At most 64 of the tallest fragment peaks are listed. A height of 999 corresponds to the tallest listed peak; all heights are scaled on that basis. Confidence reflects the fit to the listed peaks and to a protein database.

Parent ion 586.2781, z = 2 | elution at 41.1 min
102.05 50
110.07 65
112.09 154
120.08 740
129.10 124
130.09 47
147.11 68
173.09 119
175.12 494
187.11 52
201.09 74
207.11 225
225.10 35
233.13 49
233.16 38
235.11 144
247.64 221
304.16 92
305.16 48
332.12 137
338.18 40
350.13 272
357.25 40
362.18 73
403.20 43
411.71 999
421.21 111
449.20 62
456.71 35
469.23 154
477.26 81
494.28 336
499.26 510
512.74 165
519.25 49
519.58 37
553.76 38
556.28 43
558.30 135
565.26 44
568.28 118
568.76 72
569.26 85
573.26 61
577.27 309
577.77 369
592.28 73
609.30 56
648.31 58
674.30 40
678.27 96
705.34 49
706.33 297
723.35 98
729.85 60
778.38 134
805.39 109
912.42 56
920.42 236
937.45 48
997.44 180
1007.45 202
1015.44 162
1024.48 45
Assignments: y1 = 175.12, y3 = 494.28, y4 = 609.30, y4^2 = 305.16, y5 = 723.35, y5^2 = 362.18, y6^2 = 411.71, y7 = 937.45, y7^2 = 469.23, y8 = 1024.48, y8^2 = 512.74, b2 = 235.11, b3 = 350.13, b4 = 449.20, b6 = 678.27, b8 = 997.44, y3-NH3 = 477.26, y4-NH3 = 592.28, y5-H2O = 705.34, y5-NH3 = 706.33, y6-NH3 = 805.39, y6-NH3^2 = 403.20, y7-NH3 = 920.42, y8-NH3 = 1007.45, b3-H2O = 332.12, a2 = 207.11, a4 = 421.21, p-H2O^2 = 577.27, p-NH3^2 = 577.77, imm R-NH3 = 112.09, imm F = 120.08
Best match: FSDVNDYRR
Estimated confidence: 0.99
Modified residues: none; Calculated mass: 1170.5418 Da; Precursor error: -0.1 ppm; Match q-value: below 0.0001; Residues whose order the peaks leave open: Y7-R8

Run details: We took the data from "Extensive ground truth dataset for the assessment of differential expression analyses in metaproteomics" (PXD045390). Proteins were subjected to digestion with trypsin. Mass spectrometer: Orbitrap Exploris 480. Fragmentation method: HCD.